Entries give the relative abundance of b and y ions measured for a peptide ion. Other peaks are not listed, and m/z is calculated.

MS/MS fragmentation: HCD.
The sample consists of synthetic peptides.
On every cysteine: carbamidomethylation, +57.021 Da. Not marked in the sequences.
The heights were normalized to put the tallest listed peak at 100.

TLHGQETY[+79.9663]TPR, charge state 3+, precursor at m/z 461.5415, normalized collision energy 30
(136.589, 4) <y(2)^2+>
(175.119, 19) <y(1)>
(187.113, 6) <y(3)^2+>
(215.139, 4) <b(2)>
(272.172, 67) <y(2)>
(333.664, 2) <b(6)^2+>
(352.198, 17) <b(3)>
(359.152, 15) <y(5)^2+>
(373.219, 43) <y(3)>
(409.219, 5) <b(4)>
(537.278, 23) <b(5)>
(584.743, 7) <y(9)^2+>
(616.249, 100) <y(4)>
(666.321, 18) <b(6)>
(717.297, 42) <y(5)>
(767.368, 5) <b(7)>
(846.339, 1) <y(6)>
(1031.419, 4) <y(8)>

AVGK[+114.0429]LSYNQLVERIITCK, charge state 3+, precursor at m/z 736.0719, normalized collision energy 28
(147.113, 4) <y(1)>
(171.113, 10) <b(2)>
(228.134, 2) <b(3)>
(307.143, 5) <y(2)>
(408.191, 8) <y(3)>
(470.272, 12) <b(4)>
(509.789, 2) <y(8)^2+>
(521.275, 2) <y(4)>
(583.356, 6) <b(5)>
(630.361, 3) <y(10)^2+>
(670.388, 1) <b(6)>
(687.382, 8) <y(11)^2+>
(768.914, 15) <y(12)^2+>
(790.460, 2) <y(6)>
(812.430, 70) <y(13)^2+>
(843.470, 3) <b(14)^2+>
(868.972, 100) <y(14)^2+>
(919.503, 3) <y(7)>
(947.495, 1) <b(8)>
(990.041, 12) <y(15)^2+>
(1018.552, 79) <y(16)^2+>

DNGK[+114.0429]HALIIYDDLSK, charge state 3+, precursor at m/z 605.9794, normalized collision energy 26
(147.113, 5) <y(1)>
(230.077, 11) <b(2)>
(234.145, 7) <y(2)>
(287.099, 1) <b(3)>
(333.651, 1) <b(5)^2+>
(347.229, 6) <y(3)>
(369.170, 4) <b(6)^2+>
(370.677, 6) <y(6)^2+>
(425.712, 24) <b(7)^2+>
(427.219, 15) <y(7)^2+>
(462.256, 7) <y(4)>
(482.254, 42) <b(8)^2+>
(483.761, 5) <y(8)^2+>
(538.796, 18) <b(9)^2+>
(577.283, 24) <y(5)>
(620.328, 4) <b(10)^2+>
(644.351, 6) <y(11)^2+>
(666.295, 1) <b(5)>
(677.841, 2) <b(11)^2+>
(735.355, 5) <b(12)^2+>
(737.333, 7) <b(6)>
(740.346, 100) <y(6)>
(765.420, 6) <y(12)^2+>
(791.897, 1) <b(13)^2+>
(793.930, 31) <y(13)^2+>
(835.413, 3) <b(14)^2+>
(850.417, 27) <b(7)>
(850.952, 6) <y(14)^2+>
(853.430, 84) <y(7)>
(963.501, 23) <b(8)>
(966.514, 32) <y(8)>
(1076.585, 3) <b(9)>
(1079.598, 4) <y(9)>
(1150.635, 2) <y(10)>

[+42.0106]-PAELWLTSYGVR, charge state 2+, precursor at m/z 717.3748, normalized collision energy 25
(175.119, 11) <y(1)>
(211.108, 26) <b(2)>
(274.187, 6) <y(2)>
(331.209, 18) <y(3)>
(340.150, 100) <b(3)>
(453.234, 87) <b(4)>
(491.261, 1) <y(8)^2+>
(494.272, 18) <y(4)>
(547.803, 1) <y(9)^2+>
(581.304, 36) <y(5)>
(612.325, 1) <y(10)^2+>
(639.314, 50) <b(5)>
(682.352, 66) <y(6)>
(752.398, 18) <b(6)>
(795.436, 64) <y(7)>
(853.445, 9) <b(7)>
(981.515, 90) <y(8)>
(1094.599, 25) <y(9)>
(1160.562, 2) <b(10)>
(1223.642, 5) <y(10)>
(1294.679, 4) <y(11)>

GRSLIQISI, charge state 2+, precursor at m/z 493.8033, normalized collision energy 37
(132.102, 27) <y(1)>
(214.130, 3) <b(2)>
(219.134, 41) <y(2)>
(264.169, 3) <b(5)^2+>
(301.162, 3) <b(3)>
(328.198, 3) <b(6)^2+>
(414.246, 26) <b(4)>
(527.330, 55) <b(5)>
(655.389, 100) <b(6)>
(768.473, 12) <b(7)>
(855.505, 6) <b(8)>

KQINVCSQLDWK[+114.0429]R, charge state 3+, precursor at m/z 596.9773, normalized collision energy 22
(175.119, 9) <y(1)>
(257.161, 3) <b(2)>
(292.182, 3) <b(5)^2+>
(302.172, 13) <y(3)^2+>
(359.685, 11) <y(4)^2+>
(370.245, 8) <b(3)>
(372.197, 17) <b(6)^2+>
(415.713, 7) <b(7)^2+>
(416.227, 15) <y(5)^2+>
(417.257, 15) <y(2)>
(479.742, 16) <b(8)^2+>
(484.288, 7) <b(4)>
(523.773, 10) <y(7)^2+>
(536.284, 19) <b(9)^2+>
(583.356, 31) <b(5)>
(593.798, 14) <b(10)^2+>
(603.336, 36) <y(3)>
(603.788, 17) <y(8)^2+>
(653.322, 6) <y(9)^2+>
(710.344, 8) <y(10)^2+>
(718.363, 100) <y(4)>
(743.387, 20) <b(6)>
(766.886, 17) <y(11)^2+>
(807.906, 7) <b(12)^2+>
(830.419, 14) <b(7)>
(830.915, 24) <y(12)^2+>
(831.447, 69) <y(5)>
(958.477, 40) <b(8)>
(1046.538, 24) <y(7)>
(1071.562, 6) <b(9)>
(1186.589, 9) <b(10)>

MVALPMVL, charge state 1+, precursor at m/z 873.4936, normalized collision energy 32
(231.116, 59) <b(2)>
(231.170, 22) <y(2)>
(302.153, 100) <b(3)>
(362.211, 11) <y(3)>
(415.237, 6) <b(4)>
(459.264, 44) <y(4)>
(512.290, 7) <b(5)>
(643.331, 6) <b(6)>

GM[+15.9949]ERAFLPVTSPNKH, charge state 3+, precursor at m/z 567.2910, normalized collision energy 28
(156.077, 21) <y(1)>
(248.137, 3) <y(4)^2+>
(284.172, 3) <y(2)>
(291.653, 6) <y(5)^2+>
(342.177, 12) <y(6)^2+>
(354.660, 9) <b(6)^2+>
(391.711, 1) <y(7)^2+>
(398.215, 3) <y(3)>
(411.202, 21) <b(7)^2+>
(440.238, 88) <y(8)^2+>
(459.729, 62) <b(8)^2+>
(495.267, 35) <y(4)>
(496.780, 4) <y(9)^2+>
(509.263, 10) <b(9)^2+>
(559.787, 7) <b(10)^2+>
(582.299, 22) <y(5)>
(683.347, 68) <y(6)>
(708.313, 38) <b(6)>
(782.416, 16) <y(7)>
(821.397, 100) <b(7)>
(879.468, 43) <y(8)>
(1017.519, 9) <b(9)>
(1118.566, 3) <b(10)>
(1205.598, 1) <b(11)>

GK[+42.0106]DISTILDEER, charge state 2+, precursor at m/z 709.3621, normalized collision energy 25
(175.119, 2) <y(1)>
(228.134, 46) <b(2)>
(304.162, 6) <y(2)>
(343.161, 66) <b(3)>
(433.204, 9) <y(3)>
(456.245, 19) <b(4)>
(543.277, 7) <b(5)>
(548.231, 21) <y(4)>
(661.315, 46) <y(5)>
(757.409, 2) <b(7)>
(774.399, 26) <y(6)>
(870.493, 2) <b(8)>
(875.447, 35) <y(7)>
(962.479, 100) <y(8)>
(985.520, 2) <b(9)>
(1075.563, 32) <y(9)>
(1190.590, 73) <y(10)>

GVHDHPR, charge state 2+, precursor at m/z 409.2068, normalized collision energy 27
(157.097, 3) <b(2)>
(175.119, 6) <y(1)>
(272.172, 14) <y(2)>
(294.156, 9) <b(3)>
(322.151, 5) <b(6)^2+>
(331.162, 100) <y(5)^2+>
(380.696, 6) <y(6)^2+>
(524.258, 27) <y(4)>
(546.242, 4) <b(5)>
(661.316, 19) <y(5)>

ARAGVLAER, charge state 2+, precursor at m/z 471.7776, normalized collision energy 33
(175.119, 100) <y(1)>
(228.146, 11) <b(2)>
(284.682, 2) <b(6)^2+>
(299.183, 4) <b(3)>
(304.162, 2) <y(2)>
(320.200, 2) <b(7)^2+>
(356.204, 3) <b(4)>
(375.199, 10) <y(3)>
(436.259, 6) <y(8)^2+>
(455.272, 12) <b(5)>
(488.283, 21) <y(4)>
(568.357, 24) <b(6)>
(587.351, 7) <y(5)>
(639.394, 28) <b(7)>
(644.373, 28) <y(6)>
(715.410, 73) <y(7)>
(768.436, 57) <b(8)>

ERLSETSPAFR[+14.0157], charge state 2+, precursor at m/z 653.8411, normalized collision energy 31
(189.135, 35) <y(1)>
(286.151, 13) <b(2)>
(336.203, 2) <y(2)>
(399.235, 4) <b(3)>
(450.725, 1) <b(8)^2+>
(486.243, 2) <b(9)^2+>
(504.293, 12) <y(4)>
(589.320, 100) <y(10)^2+>
(591.325, 11) <y(5)>
(615.310, 13) <b(5)>
(692.373, 29) <y(6)>
(716.357, 1) <b(6)>
(803.389, 13) <b(7)>
(821.415, 11) <y(7)>
(908.447, 24) <y(8)>
(971.479, 19) <b(9)>
(1021.531, 32) <y(9)>
(1118.548, 26) <b(10)>

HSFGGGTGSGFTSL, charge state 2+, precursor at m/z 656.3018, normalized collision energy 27
(110.071, 5) <immonium H>
(132.102, 38) <y(1)>
(219.134, 100) <y(2)>
(225.098, 9) <b(2)>
(320.182, 17) <y(3)>
(351.154, 2) <b(8)^2+>
(372.167, 4) <b(3)>
(394.670, 2) <b(9)^2+>
(423.180, 6) <b(10)^2+>
(429.188, 3) <b(4)>
(467.250, 2) <y(4)>
(486.210, 2) <b(5)>
(496.715, 7) <b(11)^2+>
(543.231, 4) <b(6)>
(547.239, 18) <b(12)^2+>
(590.755, 1) <b(13)^2+>
(644.279, 8) <b(7)>
(668.325, 2) <y(7)>
(701.300, 6) <b(8)>
(788.332, 13) <b(9)>
(845.354, 32) <b(10)>
(883.416, 2) <y(10)>
(992.422, 36) <b(11)>
(1093.470, 24) <b(12)>
(1180.502, 3) <b(13)>